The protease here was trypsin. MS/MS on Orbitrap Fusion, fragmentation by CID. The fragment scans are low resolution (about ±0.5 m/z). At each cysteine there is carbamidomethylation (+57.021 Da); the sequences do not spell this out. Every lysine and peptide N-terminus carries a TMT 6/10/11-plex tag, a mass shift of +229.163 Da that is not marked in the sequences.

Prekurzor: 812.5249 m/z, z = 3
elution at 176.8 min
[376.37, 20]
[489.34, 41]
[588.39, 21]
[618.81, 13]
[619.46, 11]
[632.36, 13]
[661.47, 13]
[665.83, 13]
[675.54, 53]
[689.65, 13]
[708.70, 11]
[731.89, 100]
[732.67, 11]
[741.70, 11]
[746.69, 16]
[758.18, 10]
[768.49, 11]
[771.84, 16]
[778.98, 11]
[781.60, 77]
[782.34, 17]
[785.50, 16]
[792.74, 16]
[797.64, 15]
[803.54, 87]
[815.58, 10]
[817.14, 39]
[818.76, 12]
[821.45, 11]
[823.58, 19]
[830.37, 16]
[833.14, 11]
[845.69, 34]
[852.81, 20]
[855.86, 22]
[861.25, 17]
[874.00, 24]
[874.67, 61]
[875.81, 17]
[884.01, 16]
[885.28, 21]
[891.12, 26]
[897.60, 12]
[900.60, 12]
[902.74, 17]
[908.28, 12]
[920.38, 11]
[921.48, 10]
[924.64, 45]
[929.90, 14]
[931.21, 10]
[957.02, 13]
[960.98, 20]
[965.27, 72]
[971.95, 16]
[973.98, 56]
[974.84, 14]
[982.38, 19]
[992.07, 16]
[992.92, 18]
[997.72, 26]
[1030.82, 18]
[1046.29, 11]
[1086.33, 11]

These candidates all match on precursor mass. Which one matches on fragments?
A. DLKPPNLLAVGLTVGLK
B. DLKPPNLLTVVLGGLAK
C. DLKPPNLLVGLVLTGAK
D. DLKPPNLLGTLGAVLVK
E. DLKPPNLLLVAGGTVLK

E

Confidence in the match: 99%
Fragment ions: 731.89 b9^2+ | 803.54 y6 | 781.60 b10^2+ | 965.27 b15-H2O^2+ | 874.67 y7 | 973.98 b15^2+ | 675.54 b8^2+ | 924.64 b14^2+ | 489.34 y2 | 817.14 b11^2+ | 845.69 b12^2+ | 874.00 b13^2+ | 588.39 y3 | 376.37 y1 | 1030.82 b16^2+ | 875.81 y7 isotope | 746.69 y5 | 797.64 b3-H2O | 689.65 y4 | 1046.29 y16^2+ | 815.58 b3